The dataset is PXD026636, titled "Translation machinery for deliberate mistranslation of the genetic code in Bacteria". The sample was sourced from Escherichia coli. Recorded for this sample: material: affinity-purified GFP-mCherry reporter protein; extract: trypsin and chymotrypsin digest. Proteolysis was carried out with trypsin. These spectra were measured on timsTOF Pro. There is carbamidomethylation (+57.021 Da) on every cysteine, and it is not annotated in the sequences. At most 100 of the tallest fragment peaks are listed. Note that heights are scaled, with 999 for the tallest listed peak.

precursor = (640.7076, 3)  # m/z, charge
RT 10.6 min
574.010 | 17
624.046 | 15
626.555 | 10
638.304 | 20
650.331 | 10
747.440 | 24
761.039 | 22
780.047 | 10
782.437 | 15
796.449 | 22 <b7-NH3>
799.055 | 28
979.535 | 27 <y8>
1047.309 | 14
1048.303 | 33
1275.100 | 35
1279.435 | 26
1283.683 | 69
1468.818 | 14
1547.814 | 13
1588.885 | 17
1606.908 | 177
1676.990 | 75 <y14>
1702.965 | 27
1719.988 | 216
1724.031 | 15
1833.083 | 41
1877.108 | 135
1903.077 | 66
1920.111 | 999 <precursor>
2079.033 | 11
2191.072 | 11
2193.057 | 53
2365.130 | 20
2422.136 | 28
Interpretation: (carb)-SLINTKIKPFKNQAFK
How sure: very low, 20%
Alternative assignments: SLINTK(carb)IKPFKNQAFK (very low, 10%); something unlisted (medium, 70%)
The site of the modification is ambiguous.